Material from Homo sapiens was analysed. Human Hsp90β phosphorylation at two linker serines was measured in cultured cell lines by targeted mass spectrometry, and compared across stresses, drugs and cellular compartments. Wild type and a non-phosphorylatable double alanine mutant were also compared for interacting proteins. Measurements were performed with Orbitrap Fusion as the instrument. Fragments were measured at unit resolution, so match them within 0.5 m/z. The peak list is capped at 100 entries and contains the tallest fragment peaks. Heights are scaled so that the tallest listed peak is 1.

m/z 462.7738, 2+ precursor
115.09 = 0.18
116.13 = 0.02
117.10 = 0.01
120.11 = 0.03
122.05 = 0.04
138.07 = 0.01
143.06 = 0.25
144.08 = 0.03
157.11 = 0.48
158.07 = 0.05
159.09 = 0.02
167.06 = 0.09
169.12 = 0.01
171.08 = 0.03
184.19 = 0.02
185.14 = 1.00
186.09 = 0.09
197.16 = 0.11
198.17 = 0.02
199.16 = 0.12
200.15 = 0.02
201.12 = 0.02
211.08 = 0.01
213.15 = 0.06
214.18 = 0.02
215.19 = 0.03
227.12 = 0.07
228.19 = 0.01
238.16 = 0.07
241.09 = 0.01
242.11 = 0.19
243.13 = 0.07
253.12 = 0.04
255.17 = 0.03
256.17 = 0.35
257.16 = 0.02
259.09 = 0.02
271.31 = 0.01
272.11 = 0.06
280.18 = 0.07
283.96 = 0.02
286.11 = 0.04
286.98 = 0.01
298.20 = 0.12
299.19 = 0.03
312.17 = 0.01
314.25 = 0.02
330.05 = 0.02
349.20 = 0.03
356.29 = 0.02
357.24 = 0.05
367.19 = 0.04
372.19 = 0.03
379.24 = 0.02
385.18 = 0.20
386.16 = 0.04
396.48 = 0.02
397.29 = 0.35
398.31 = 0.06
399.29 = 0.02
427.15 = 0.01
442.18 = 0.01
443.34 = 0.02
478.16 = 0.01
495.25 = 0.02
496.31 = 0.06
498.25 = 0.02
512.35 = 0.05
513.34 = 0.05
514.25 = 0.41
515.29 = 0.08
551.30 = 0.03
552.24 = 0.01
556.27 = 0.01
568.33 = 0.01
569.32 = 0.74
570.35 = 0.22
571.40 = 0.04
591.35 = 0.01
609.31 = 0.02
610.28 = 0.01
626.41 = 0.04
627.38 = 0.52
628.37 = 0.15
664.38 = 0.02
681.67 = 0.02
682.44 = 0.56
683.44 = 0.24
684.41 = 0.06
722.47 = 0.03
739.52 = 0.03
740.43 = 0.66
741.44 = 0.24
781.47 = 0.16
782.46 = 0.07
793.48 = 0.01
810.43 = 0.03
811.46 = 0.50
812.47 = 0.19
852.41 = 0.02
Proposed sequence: IALLEEAR(+10.01)
Confidence in the match: very strong
Modified residues: a heavy SILAC label on R8
Monoisotopic mass: 923.5316 Da
Share of listed intensity explained: 52%
Backbone bonds with an ion: 6 of 7
Residues the ladder does not order: A7-R8
Explained peaks: 157.11 a2 | 167.06 b2-18 or y1-18 | 185.14 y1 or b2 | 238.16 y2-18 | 256.17 y2 | 280.18 b3-18 | 298.20 b3 | 367.19 y3-18 | 385.18 y3 | 386.16 y3 iso1 | 496.31 y4-18 | 512.35 a5 | 514.25 y4 | 515.29 y4 iso1 | 609.31 y5-18 | 627.38 y5 | 628.37 y5 iso1 | 740.43 y6 | 741.44 y6 iso1 | 811.46 y7 | 812.47 y7 iso1